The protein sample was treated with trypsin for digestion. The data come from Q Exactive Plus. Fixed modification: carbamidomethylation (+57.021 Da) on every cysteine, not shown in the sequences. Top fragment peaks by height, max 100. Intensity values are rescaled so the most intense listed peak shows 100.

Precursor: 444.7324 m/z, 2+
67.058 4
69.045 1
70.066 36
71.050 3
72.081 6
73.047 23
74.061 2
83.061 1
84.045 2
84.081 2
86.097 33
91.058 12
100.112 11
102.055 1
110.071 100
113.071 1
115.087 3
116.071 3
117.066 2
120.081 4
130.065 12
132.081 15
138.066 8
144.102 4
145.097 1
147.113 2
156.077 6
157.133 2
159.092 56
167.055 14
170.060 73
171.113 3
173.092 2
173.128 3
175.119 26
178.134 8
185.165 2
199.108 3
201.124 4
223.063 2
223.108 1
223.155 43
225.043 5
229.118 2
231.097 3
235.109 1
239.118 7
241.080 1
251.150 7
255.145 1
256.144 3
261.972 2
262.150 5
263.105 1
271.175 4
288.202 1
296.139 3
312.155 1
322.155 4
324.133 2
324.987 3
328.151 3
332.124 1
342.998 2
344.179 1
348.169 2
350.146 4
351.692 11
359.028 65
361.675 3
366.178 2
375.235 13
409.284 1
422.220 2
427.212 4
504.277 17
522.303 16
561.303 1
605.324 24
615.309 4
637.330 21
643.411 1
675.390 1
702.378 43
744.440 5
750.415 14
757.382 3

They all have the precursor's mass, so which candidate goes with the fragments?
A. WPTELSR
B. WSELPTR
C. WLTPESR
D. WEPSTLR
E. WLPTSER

WPTELSR, listed as A.

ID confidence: secure
Matched peaks:
159.09	Imm-W
702.38	y6
70.07	Imm-P
86.10	Imm-L/I
175.12	y1
605.32	y5
504.28	y4
375.24	y3
351.69	y6^2+
262.15	y2
328.15	internal PTE
256.14	a2
84.05	Imm-E-H2O
74.06	Imm-T
102.06	Imm-E
344.18	internal TEL